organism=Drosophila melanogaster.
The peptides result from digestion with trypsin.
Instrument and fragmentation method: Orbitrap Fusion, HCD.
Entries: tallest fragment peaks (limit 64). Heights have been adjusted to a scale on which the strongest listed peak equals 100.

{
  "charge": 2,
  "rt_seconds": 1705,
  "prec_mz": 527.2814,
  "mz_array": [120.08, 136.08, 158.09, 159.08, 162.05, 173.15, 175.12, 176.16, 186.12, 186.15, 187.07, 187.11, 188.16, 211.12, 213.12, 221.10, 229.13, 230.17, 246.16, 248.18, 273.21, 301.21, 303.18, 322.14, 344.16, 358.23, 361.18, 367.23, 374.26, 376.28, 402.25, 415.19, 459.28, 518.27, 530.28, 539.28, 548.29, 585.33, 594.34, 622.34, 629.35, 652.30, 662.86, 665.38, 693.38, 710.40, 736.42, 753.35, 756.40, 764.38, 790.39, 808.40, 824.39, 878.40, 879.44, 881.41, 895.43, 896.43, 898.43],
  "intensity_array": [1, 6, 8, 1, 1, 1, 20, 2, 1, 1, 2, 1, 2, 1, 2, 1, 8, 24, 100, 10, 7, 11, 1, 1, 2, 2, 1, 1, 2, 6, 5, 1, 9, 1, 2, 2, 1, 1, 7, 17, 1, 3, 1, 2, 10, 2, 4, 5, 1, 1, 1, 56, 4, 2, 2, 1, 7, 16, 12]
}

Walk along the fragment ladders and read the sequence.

The neutral mass calculated from the precursor m/z 527.2814 and charge 2+ is 1052.548 Da.

The y ladder begins at 19.018 (water plus a proton) and is read from the C-terminus:
y1 175.12: +156.10 = R
y2 246.16: +71.04 = A
y3 361.18: +115.02 = D
y ion 652.30: +291.12 = a gap that fits Q + Y (order open)
y ion 753.35: +101.05 = T
Final y -> MH+: 300.21 = A with the terminal +229.16

b series (read from the N-terminus; start 1.007, a proton):
b1 301.21: +300.20 = A with the terminal +229.16
b2 402.25: +101.04 = T
b3 459.28: +57.03 = G
b4 622.34: +163.06 = Y
b5 693.38: +71.04 = A
b6 808.40: +115.02 = D
b7 879.44: +71.04 = A
Between the last b ion and the whole peptide (MH+ - H2O): 156.10 = R

Matched peptide: (tmt)-ATGYADAR. Calculated mass: 1052.545 Da.

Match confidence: 99%
Marked peaks: Imm-Y at 136.08, y1-NH3 at 158.09, int. TG at 159.08, y1 at 175.12, int. AD at 187.07, y2-NH3 at 229.13, intact tag at 230.17, y2 at 246.16, a1 at 273.21, b1 at 301.21, int. TGY at 322.14, y3-NH3 at 344.16, y3 at 361.18, a2 at 374.26, b2 at 402.25, y4-NH3 at 415.19, b3 at 459.28, parent-H2O 2+ at 518.27, a4 at 594.34, b4 at 622.34, y6 at 652.30, a5 at 665.38, b5 at 693.38, y7 at 753.35, b6-H2O at 790.39, b6 at 808.40, b7 at 879.44